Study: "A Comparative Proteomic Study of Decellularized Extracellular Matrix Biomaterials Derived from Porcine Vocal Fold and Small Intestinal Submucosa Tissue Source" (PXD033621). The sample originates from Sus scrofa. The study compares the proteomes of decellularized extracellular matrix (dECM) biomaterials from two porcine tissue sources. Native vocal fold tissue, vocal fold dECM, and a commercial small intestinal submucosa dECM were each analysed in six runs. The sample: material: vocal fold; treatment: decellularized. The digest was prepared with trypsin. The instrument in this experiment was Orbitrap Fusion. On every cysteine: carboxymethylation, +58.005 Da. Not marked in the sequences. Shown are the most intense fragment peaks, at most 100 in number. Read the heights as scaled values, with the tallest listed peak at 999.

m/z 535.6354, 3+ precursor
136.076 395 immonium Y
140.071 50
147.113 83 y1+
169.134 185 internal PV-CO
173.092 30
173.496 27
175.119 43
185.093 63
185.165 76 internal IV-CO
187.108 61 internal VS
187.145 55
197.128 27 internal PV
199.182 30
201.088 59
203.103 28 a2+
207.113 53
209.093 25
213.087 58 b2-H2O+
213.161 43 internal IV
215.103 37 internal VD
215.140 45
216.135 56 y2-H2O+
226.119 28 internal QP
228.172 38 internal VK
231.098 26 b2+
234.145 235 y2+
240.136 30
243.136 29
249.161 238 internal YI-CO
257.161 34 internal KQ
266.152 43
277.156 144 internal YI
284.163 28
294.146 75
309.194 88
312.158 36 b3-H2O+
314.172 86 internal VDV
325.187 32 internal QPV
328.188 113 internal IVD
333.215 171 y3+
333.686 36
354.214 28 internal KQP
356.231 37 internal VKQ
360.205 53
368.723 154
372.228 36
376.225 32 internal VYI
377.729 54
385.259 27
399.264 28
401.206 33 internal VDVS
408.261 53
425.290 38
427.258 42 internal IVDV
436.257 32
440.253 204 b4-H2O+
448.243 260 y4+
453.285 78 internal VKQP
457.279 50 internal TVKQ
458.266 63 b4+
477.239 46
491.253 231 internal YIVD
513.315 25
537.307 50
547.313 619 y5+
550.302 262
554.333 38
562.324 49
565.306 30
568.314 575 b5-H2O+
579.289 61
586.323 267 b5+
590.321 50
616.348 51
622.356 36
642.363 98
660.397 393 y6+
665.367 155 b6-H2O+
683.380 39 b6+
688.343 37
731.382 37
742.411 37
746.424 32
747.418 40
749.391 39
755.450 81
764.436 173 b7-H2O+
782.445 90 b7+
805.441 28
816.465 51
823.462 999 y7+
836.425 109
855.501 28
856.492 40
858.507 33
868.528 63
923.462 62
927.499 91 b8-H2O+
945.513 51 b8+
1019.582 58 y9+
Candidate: ETVKQPVYIVDVSK
Estimated probability: 99%
Mods: none | Molecular formula: C73H121N17O23 | Monoisotopic mass: 1603.8821 Da | Error: +1.4 ppm | Bond coverage: 11 of 13 | Observed mass: 1603.884 Da